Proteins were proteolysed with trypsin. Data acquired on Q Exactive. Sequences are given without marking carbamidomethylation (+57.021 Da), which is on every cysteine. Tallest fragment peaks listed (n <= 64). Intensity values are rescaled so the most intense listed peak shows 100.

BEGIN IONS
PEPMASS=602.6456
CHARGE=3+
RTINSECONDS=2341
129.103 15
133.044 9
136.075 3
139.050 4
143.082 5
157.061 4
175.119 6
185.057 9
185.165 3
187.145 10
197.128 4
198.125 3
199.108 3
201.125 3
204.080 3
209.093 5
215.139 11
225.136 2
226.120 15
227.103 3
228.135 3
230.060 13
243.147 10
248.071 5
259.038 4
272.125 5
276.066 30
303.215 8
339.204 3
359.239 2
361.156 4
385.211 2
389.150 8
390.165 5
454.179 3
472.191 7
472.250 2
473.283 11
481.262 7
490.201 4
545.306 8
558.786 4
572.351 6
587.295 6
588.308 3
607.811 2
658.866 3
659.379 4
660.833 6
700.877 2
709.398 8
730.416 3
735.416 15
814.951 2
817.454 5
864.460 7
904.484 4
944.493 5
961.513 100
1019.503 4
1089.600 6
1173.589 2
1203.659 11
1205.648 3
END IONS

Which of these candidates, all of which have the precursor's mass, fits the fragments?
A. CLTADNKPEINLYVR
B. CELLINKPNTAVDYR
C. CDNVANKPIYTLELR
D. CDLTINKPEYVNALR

It's D: CDLTINKPEYVNALR.

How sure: 0.99
What each peak is:
- 175.119: y1
- 359.239: y3
- 473.283: y4
- 572.351: y5
- 735.416: y6
- 864.460: y7
- 961.513: y8
- 481.262: y8^2
- 1089.600: y9
- 545.306: y9^2
- 1203.659: y10
- 658.866: y11^2
- 709.398: y12^2
- 276.066: b2
- 389.150: b3
- 490.201: b4
- 944.493: y8-NH3
- 472.250: y8-H2O^2
- 700.877: y12-NH3^2
- 814.951: y14-NH3^2
- 472.191: b4-H2O
- 133.044: a1
- 248.071: a2
- 361.156: a3
- 187.145: int(LT-CO)
- 197.128: int(LT-H2O)
- 199.108: int(PE-CO)
- 209.093: int(PE-H2O)
- 215.139: int(LT)
- 227.103: int(PE)
- 228.135: int(IN)
- 243.147: int(NK)
- 390.165: int(PEY)
- 136.075: immonium Y